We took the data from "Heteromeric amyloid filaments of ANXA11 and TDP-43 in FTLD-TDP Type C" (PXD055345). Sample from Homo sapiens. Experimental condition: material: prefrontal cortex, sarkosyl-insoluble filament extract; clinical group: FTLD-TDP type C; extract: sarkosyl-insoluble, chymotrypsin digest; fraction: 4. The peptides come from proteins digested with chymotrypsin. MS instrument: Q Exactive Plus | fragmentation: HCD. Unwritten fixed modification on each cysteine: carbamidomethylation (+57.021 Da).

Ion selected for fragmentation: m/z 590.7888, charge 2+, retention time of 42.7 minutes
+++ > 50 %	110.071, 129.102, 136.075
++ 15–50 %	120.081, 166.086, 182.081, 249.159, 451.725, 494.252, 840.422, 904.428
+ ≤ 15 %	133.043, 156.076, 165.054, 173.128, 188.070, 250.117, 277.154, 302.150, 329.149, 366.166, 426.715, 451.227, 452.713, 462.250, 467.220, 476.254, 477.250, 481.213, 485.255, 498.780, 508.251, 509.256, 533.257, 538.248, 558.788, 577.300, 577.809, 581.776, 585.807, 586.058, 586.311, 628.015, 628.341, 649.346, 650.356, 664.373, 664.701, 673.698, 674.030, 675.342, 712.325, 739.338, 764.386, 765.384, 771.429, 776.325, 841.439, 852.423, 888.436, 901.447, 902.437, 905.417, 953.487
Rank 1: YLKM[Oxidation]KGDYF (prob. 95%)
Mods: oxidation on M4; Share of listed intensity explained: 41%; Bonds covered: 5 of 8; Neutral mass: 1179.563 Da; Order not fixed by the main ion series: M4-D7
Identified fragments: 136.075 Y immonium | 249.159 a2+ | 120.081 F immonium | 166.086 y1+ | 840.422 y7-CH4SO+ | 904.428 y7+ | 509.256 y8++ | 452.713 y7++ | 558.788 prec-CH4SO++ | 776.325 y6+ | 277.154 b2+ | 852.423 b7+ | 712.325 y6-CH4SO+ | 581.776 prec-H2O++ | 508.251 b8++ | 329.149 y2+ | 426.715 b7++